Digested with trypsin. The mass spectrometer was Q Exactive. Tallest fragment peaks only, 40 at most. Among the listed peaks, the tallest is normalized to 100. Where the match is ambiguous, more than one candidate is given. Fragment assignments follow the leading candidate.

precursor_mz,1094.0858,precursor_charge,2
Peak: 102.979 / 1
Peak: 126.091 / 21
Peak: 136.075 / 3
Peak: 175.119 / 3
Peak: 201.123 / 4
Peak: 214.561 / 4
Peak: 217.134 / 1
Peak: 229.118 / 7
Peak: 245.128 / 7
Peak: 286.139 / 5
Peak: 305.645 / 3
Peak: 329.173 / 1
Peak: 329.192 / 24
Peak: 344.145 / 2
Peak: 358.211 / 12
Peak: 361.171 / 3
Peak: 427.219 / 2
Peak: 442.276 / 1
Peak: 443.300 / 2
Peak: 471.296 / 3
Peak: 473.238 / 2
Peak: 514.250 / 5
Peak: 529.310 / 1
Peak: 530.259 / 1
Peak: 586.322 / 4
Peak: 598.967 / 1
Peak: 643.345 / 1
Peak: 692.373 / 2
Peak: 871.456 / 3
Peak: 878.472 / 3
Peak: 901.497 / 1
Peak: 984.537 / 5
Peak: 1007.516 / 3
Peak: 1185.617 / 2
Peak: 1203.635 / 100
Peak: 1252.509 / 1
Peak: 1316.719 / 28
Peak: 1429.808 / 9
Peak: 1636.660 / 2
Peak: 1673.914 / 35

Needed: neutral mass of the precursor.
2186.157 Da, obtained as 2 × (m/z − 1.00728).

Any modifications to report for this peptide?
Yes. Reportable: acetylation on K4.

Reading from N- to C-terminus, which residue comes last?
Arginine [R].

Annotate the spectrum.
y1: 175.119
y3: 329.192
y4: 442.276
y5: 529.310
y6: 692.373
y8: 878.472
y9: 1007.516
y11: 1203.635
y12: 1316.719
y13: 1429.808
y15: 1673.914
b2: 229.118
b3: 344.145
b4: 514.250
b7: 871.456
b8: 984.537
y11-H2O: 1185.617
a2: 201.123
int(PF-CO): 217.134
int(PF): 245.128
int(DK(+42.01)): 286.139
int(PFL): 358.211
int(PFLL): 471.296
int(DK(+42.01)PF): 530.259
immonium K(ac)-NH3: 126.091
immonium Y: 136.075

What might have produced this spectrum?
{"DLDK(+42.01)PFLLPVESVYSIPGR": 0.99}

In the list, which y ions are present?
y1, y3, y4, y5, y6, y8, y9, y11, y12, y13 and y15.

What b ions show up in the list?
b2, b3, b4, b7 and b8.

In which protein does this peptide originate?
Elongation factor Tu, mitochondrial (Tufm, Q8BFR5), residues 253 to 271.